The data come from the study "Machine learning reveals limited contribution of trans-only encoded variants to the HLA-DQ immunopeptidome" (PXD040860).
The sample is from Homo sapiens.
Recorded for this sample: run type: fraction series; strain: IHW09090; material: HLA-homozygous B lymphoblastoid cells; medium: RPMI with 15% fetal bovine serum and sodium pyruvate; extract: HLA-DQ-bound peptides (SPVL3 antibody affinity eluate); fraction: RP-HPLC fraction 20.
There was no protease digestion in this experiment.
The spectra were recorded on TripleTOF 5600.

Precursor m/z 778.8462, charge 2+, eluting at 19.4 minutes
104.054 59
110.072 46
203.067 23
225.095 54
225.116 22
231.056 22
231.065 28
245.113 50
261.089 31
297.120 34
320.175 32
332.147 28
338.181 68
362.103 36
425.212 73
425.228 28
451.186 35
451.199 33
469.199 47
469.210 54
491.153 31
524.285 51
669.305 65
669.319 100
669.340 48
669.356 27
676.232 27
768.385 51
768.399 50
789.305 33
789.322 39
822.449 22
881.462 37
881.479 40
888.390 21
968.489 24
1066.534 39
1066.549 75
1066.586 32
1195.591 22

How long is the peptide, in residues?
Peptide length = 14 residues.

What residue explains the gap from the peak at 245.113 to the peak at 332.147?
Observed difference: 87.034. Matching residue: serine (S). Residue mass: 87.032.

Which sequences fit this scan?
DDMEGQLVSIHSPE (prob. 99%)

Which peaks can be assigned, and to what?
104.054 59 Imm-M
110.072 46 Imm-H
203.067 23 a2
225.095 54 n/a
225.116 22 n/a
231.056 22 n/a
231.065 28 b2
245.113 50 y2
261.089 31 ME internal
297.120 34 n/a
320.175 32 SIH-H2O internal
332.147 28 y3
338.181 68 SIH internal
362.103 36 b3
425.212 73 SIHS internal
425.228 28 n/a
451.186 35 n/a
451.199 33 y4-H2O
469.199 47 y4
469.210 54 n/a
491.153 31 b4
524.285 51 n/a
669.305 65 n/a
669.319 100 y6
669.340 48 n/a
669.356 27 n/a
676.232 27 b6
768.385 51 y7
768.399 50 n/a
789.305 33 b7
789.322 39 n/a
822.449 22 n/a
881.462 37 n/a
881.479 40 y8
888.390 21 b8
968.489 24 n/a
1066.534 39 n/a
1066.549 75 y10
1066.586 32 n/a
1195.591 22 y11

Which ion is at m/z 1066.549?
What appears at m/z 1066.549 is y10, namely the last 10 residues (GQLVSIHSPE), charge 1+.

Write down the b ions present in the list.
b2, b3, b4, b6, b7 and b8.